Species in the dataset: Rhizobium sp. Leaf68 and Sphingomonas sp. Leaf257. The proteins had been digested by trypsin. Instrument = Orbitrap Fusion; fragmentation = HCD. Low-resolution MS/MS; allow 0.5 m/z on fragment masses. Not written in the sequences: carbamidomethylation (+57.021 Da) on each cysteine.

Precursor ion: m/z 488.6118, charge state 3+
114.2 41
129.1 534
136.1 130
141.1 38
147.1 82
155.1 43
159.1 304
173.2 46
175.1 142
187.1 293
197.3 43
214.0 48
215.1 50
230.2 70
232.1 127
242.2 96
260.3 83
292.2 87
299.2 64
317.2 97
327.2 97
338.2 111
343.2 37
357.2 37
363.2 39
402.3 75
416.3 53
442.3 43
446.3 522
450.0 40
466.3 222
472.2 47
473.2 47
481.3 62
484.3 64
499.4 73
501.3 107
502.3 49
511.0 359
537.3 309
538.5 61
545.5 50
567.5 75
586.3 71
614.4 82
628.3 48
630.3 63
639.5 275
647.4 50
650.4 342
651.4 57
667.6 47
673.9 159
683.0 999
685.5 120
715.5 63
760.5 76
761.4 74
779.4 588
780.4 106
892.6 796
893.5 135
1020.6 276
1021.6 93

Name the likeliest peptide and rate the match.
{"VSGSIKLELAQYR": 0.99}

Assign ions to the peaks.
136.1 is Imm-Y, 159.1 is a2, 175.1 is y1, 187.1 is b2, 338.2 is y2, 343.2 is b7(2+), 466.3 is y3, 511.0 is y8(2+), 537.3 is y4, 538.5 is y4 M+1, 567.5 is y9(2+), 639.5 is y11(2+), 650.4 is y5, 651.4 is y5 M+1, 673.9 is y12-H2O(2+), 683.0 is y12(2+), 685.5 is b7, 779.4 is y6, 780.4 is y6 M+1, 892.6 is y7, 893.5 is y7 M+1, 1020.6 is y8, 1021.6 is y8 M+1